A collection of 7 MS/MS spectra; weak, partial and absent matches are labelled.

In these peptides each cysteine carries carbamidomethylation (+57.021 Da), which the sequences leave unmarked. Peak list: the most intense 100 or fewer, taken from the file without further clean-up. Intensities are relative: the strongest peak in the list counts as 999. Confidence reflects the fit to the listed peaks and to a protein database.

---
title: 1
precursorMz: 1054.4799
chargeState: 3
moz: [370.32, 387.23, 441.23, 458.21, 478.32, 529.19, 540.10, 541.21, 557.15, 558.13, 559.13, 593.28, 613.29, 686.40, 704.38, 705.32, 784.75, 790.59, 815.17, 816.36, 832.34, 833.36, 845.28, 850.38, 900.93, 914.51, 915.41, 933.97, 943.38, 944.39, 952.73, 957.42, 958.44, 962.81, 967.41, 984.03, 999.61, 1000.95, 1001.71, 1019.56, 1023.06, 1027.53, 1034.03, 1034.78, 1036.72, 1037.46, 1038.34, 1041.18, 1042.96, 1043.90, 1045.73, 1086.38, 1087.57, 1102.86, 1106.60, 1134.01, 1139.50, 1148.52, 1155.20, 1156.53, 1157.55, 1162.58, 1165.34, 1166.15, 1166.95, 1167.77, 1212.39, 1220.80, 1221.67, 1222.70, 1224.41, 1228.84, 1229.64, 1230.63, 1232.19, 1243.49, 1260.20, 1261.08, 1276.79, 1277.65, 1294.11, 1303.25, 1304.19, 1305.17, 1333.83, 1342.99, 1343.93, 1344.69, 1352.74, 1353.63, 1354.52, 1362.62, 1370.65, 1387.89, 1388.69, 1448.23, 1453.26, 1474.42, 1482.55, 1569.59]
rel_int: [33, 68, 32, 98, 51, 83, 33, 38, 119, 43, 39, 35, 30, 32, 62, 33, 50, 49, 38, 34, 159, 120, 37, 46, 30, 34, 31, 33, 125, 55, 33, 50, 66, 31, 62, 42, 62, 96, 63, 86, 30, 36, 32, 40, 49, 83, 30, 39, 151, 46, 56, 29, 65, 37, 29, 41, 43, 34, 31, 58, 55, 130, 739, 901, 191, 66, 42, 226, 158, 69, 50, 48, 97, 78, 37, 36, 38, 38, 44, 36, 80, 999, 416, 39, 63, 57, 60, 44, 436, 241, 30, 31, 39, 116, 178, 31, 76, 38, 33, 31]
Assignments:
478.32,y4
593.28,y5 +N(+0.98)
958.44,y8 +TTY
1087.57,y9 +E
1224.41,y10 +H
943.38,y17++
1165.34,y21++
1229.64,y22++ +Q
1303.25,y23++ +F
1352.74,y24++ +V
1387.89,y25++ +A
387.23,b3 +CPE
458.21,b4 +A
557.15,b5 +V
704.38,b6 +F
832.34,b7 +Q
1220.80,y22-H2O++
529.19,a5
558.13,b5 13C
705.32,b6 13C
Putative peptide: CPEAVFQPSFLGMESSGIHETTYN(+0.98)SIMK - 0.85; alternatively CPEAVFQ(+0.98)PSFLGMESSGIHETTYNSIMK - 0.05
The fragments leave the site open.
Molecular formula: C138H209N33O46S3 | Intensity explained: 39% | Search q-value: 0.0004 | Observed mass: 3160.418 Da

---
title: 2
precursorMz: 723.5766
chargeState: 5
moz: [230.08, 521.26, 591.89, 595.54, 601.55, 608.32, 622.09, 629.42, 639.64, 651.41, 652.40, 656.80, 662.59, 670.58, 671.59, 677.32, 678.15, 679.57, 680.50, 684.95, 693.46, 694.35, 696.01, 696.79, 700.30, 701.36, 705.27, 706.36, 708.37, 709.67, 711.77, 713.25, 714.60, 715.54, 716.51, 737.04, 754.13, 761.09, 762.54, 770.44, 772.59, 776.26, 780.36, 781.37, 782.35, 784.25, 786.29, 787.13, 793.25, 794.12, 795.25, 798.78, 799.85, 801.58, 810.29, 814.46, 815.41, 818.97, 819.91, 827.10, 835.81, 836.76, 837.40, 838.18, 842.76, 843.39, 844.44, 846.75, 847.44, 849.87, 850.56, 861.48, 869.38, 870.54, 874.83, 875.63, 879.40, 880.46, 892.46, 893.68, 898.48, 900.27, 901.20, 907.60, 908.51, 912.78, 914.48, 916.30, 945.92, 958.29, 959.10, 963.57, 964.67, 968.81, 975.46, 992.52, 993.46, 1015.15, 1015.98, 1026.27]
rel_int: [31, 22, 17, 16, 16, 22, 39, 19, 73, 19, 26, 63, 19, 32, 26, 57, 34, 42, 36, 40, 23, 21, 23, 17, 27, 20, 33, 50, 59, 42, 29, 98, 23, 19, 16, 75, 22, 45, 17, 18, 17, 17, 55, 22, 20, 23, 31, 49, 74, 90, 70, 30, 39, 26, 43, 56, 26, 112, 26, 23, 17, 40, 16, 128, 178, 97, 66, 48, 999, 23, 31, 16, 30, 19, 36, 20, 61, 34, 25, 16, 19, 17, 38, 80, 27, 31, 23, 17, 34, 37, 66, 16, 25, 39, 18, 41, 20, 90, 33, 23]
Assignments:
521.26,y5
693.46,y7 +AT
780.36,y8 +S
879.40,y9 +V
992.52,y10 +I
907.60,y17++
230.08,b2 +TQ
1015.15,b17++
781.37,y8 13C
880.46,y9 13C
993.46,y10 13C
Putative peptide: TQIETELKEICKDVLDILDN(+0.98)HLIVSATTGESK - 0.85
Molecular formula: C155H261N39O57S | Intensity explained: 10% | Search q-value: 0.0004 | Observed mass: 3612.847 Da

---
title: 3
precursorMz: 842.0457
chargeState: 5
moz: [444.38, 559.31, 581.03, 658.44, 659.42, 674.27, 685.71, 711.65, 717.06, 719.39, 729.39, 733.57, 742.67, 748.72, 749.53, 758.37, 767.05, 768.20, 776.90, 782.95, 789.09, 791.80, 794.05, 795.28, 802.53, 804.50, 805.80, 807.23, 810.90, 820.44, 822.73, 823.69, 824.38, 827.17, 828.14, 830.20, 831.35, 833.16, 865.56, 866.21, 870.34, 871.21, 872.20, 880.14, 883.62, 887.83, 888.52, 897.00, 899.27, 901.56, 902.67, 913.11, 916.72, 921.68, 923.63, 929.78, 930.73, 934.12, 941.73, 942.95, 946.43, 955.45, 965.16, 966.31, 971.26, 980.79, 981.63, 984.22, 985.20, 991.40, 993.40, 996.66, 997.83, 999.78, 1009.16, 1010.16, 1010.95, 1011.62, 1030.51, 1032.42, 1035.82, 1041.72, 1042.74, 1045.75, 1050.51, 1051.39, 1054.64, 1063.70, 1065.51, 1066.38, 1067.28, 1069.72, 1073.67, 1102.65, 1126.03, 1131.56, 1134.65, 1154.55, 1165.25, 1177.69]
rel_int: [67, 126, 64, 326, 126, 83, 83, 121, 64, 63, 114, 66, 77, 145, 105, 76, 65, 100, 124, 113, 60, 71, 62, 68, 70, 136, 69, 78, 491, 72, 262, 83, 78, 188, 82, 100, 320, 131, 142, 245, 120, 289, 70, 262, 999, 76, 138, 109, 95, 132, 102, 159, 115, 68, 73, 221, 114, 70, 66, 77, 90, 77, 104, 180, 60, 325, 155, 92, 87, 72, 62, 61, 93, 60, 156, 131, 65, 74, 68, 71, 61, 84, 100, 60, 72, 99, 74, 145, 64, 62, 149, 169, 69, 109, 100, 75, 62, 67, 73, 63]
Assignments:
444.38,y4
559.31,y5 +D
658.44,y6 +V
729.39,y7 +A
901.56,y9 +AT
831.35,y16++
980.79,y19++ +TTP
880.14,y17++ or b15-H2O++
659.42,y6 13C
Putative peptide: IIGM(+15.99)HYFSPVDKMQLLEIITTPETSKDTVATAVDVGLR via the M+1 peak - 0.60; alternatively IIGMHYFSPVDKM(+15.99)QLLEIITTPETSKDTVATAVDVGLR via the M+1 peak - 0.35
The fragments leave the site open.
Observed mass: 4205.192 Da (M+1 peak)

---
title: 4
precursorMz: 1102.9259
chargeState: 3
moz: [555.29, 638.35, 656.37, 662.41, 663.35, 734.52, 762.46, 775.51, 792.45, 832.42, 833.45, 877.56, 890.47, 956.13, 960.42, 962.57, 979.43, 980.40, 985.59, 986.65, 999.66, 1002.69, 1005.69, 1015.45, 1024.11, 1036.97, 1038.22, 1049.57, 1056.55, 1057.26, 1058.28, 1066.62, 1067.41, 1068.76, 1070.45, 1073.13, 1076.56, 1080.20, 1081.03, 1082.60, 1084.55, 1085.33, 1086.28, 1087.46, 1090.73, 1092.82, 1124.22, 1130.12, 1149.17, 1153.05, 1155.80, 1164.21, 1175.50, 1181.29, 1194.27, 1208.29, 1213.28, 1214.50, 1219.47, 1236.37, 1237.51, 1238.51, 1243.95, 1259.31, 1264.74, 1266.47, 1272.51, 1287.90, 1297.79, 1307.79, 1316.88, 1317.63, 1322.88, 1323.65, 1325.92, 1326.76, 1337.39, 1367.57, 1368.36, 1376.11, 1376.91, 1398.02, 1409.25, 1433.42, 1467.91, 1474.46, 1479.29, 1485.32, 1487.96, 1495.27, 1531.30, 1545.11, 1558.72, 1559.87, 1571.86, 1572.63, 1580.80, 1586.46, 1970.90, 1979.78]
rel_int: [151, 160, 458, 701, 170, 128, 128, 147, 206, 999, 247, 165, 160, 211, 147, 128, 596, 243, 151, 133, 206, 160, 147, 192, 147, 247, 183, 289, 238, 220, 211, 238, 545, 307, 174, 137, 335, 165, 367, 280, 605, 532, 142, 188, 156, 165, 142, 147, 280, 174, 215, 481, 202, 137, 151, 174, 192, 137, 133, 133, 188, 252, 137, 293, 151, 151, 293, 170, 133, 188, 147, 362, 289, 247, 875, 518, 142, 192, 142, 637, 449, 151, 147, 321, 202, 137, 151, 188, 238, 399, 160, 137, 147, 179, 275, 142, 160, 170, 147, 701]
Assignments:
662.41,y6
775.51,y7 +I
832.42,y8 +G
979.43,y9 +F
1056.55,y19++
1325.92,y24++
1376.11,y25++ +T
555.29,b5
656.37,b6 +T
1066.62,b10
1307.79,b12 +QL
1571.86,b14 +TY
985.59,b18++
1266.47,b23++
1322.88,b24++ +I
638.35,b6-H2O
1049.57,b10-NH3
962.57,b9-NH3 or y9-NH3
1164.21,y21++ or b21++
663.35,y6 13C
833.45,y8 13C
980.40,y9 13C
Putative peptide: NVDLLTPLLSQLTYDGLIDEIFGINNTSVK via the M+1 peak - 0.90
Molecular formula: C149H241N35O49 | Intensity explained: 31% | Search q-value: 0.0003 | Observed mass: 3305.756 Da (M+1 peak)

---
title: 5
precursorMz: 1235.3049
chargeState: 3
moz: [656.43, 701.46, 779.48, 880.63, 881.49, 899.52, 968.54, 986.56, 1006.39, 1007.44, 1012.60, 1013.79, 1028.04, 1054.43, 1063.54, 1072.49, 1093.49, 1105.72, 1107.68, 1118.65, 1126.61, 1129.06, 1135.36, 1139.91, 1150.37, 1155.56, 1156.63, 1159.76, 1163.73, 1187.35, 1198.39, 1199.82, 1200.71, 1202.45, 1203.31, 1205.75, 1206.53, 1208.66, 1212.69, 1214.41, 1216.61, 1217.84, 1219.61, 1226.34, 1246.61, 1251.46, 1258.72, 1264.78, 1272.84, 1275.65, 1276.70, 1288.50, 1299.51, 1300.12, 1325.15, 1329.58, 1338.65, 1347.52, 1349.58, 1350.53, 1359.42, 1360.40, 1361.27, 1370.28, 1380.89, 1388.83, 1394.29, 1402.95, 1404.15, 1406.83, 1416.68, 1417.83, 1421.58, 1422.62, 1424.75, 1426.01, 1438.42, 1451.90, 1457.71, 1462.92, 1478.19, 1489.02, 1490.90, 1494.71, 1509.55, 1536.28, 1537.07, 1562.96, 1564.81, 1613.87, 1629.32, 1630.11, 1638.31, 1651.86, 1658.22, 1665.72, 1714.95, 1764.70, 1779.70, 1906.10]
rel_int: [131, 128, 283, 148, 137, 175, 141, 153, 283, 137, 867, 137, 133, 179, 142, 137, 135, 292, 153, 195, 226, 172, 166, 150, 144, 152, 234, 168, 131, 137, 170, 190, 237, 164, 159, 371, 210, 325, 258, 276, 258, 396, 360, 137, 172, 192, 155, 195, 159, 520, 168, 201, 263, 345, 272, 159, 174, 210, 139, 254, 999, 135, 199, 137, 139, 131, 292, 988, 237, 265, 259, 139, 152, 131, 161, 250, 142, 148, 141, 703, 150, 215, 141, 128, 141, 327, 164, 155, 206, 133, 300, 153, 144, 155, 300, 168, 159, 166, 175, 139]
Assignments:
779.48,y6
1006.39,y8 +QV
1105.72,y9 +V
1275.65,y11 +GI
1388.83,y12 +L
1359.42,y26++
1402.95,y27++ +S
899.52,b10
986.56,b11 +S
1107.68,b24++
1300.12,b28++
1462.92,b31++ +VQV
1536.28,b32++ +F
1629.32,b33++ +W
1200.71,y10-H2O
1258.72,y11-NH3
968.54,b11-H2O
1219.61,b14-H2O
1007.44,y8 13C
Putative peptide: EGSVSIVGAVSPPGGDFSDPVTSATLGIVQVFWGLEK via the M+1 peak - 0.90
Molecular formula: C168H260N40O54 | Intensity explained: 30% | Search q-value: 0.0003 | Observed mass: 3702.893 Da (M+1 peak)

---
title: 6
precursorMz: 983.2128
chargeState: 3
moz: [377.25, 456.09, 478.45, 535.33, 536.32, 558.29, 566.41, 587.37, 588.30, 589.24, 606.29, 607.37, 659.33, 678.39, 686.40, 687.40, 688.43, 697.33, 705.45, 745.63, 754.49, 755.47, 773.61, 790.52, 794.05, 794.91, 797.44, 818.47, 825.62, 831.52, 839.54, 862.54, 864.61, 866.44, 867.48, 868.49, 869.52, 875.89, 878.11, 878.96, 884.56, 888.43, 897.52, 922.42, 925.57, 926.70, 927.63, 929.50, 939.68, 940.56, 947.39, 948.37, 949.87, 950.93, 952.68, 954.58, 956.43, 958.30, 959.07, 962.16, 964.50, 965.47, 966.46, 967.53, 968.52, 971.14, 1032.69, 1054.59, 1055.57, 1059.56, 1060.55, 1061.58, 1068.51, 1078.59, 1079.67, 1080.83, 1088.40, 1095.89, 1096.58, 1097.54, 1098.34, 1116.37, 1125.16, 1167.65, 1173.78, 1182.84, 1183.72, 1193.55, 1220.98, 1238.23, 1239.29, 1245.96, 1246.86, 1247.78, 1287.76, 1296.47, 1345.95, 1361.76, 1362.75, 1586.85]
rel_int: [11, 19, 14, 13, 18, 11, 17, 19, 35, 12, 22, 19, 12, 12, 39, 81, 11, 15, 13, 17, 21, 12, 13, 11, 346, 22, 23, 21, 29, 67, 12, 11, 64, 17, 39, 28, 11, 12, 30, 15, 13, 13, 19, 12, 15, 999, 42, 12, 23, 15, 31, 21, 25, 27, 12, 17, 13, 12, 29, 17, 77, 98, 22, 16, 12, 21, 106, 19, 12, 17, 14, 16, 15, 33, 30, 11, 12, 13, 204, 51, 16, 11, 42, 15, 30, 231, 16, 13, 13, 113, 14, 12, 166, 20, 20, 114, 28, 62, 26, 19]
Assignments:
797.44,y9
939.68,y11 +AA
794.05,y17++
878.11,y19++ +PA
926.70,y20++ +P
1032.69,y22++ +VL
1182.84,y25++ +N(+0.98)GQ
1246.86,y26++ +Q
831.52,y26+++
1296.47,y27++ +V
864.61,y27+++
1345.95,y28++ +V
964.50,y30+++ +SI
1361.76,b14
1173.78,y25-H2O++
867.48,b9-NH3
965.47,b10-H2O
1078.59,b11-H2O
1096.58,b11 or y23++
940.56,y11 13C
1362.75,b14 13C
Putative peptide: GSIVVQN(+0.98)GQVLPPAPPPKLDAAPAAAAAPTK - 0.85; alternatively GSIVVQNGQ(+0.98)VLPPAPPPKLDAAPAAAAAPTK - 0.10
The fragments leave the site open.
Molecular formula: C133H219N35O40 | Intensity explained: 64% | Observed mass: 2946.617 Da

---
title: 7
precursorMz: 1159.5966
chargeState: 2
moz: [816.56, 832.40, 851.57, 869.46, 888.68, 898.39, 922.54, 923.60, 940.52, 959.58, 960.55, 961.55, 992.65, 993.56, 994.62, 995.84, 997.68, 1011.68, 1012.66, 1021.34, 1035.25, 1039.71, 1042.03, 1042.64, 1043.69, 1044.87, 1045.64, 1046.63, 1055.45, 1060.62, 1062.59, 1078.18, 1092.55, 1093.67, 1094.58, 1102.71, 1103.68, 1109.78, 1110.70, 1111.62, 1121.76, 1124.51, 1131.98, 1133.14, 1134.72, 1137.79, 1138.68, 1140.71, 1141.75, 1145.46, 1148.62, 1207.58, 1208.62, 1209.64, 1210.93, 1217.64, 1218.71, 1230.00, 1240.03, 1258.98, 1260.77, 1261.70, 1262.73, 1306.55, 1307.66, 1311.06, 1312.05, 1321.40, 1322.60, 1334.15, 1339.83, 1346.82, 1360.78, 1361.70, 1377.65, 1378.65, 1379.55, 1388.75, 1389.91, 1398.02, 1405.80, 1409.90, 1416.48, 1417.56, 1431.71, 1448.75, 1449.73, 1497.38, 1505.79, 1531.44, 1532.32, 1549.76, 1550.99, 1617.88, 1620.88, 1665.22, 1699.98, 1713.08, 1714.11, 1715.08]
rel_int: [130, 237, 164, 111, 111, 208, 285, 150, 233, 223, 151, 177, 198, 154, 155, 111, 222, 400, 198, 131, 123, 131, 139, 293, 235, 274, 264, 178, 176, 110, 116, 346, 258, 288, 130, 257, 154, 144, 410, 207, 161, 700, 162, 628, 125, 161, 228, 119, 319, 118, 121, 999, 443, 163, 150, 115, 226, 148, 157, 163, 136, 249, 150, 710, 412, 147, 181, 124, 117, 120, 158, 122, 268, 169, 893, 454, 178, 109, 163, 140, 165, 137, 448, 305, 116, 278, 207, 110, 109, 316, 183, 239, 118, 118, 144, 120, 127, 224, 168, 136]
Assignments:
832.40,y7
961.55,y8 +E
1092.55,y9 +M
1207.58,y10 +D
1306.55,y11 +V
1377.65,y12 +A
1448.75,y13 +A
1549.76,y14 +T
1620.88,y15 +A
1102.71,y20++
869.46,b8
940.52,b9 +A
1011.68,b10 +A
1110.70,b11 +V
1431.71,y13-NH3
851.57,b8-H2O
922.54,b9-H2O
923.60,b9-H2O 13C
1012.66,b10 13C
1111.62,b11 13C
1208.62,y10 13C
1307.66,y11 13C
1378.65,y12 13C
1449.73,y13 13C
Putative peptide: ILILDEATAAVDMETDDLIQK via the M+1 peak - 0.99
Molecular formula: C100H169N23O37S | Intensity explained: 36% | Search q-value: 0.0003 | Observed mass: 2317.179 Da (M+1 peak)

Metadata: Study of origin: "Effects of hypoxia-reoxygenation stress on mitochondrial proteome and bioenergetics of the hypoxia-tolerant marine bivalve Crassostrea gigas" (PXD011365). The sample was sourced from Magallana gigas. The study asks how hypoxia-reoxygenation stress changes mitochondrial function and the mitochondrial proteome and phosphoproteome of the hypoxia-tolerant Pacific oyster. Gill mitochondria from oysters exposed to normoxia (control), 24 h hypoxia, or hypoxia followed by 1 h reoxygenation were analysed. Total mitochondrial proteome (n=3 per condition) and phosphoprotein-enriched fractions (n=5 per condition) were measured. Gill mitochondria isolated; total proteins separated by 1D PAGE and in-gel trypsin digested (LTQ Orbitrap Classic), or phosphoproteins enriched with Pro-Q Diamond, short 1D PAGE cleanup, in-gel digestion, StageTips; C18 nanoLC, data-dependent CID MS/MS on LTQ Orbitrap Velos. Digestion enzyme: trypsin. The fragment scans are low resolution (about ±0.5 m/z).